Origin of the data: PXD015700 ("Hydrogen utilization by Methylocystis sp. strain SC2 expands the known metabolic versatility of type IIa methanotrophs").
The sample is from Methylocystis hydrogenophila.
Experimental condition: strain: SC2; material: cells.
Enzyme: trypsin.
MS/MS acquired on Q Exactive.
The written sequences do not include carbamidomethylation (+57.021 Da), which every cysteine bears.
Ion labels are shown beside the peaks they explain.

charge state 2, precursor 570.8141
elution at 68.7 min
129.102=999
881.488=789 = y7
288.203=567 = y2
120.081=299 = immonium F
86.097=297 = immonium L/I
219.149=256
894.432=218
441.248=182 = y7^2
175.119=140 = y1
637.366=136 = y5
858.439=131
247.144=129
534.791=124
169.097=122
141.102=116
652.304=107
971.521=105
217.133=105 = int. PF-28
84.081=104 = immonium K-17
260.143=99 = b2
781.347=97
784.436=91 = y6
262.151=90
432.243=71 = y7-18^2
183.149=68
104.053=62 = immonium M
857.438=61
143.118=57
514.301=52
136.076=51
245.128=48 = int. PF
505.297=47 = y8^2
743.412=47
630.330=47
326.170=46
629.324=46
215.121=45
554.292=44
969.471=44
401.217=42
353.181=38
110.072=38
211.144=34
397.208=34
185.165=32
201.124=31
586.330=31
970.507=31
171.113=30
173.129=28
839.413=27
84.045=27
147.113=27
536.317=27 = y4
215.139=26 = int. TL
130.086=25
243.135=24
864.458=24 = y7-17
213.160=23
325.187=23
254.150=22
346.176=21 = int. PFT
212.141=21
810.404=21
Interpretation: MKPFTFTLR
Assignment confidence: secure
Modifications: none
Molecular formula: C54H85N13O12S
Precursor mass error: -2.2 ppm
Explained intensity: 46%
Backbone bonds with an ion: 7 of 8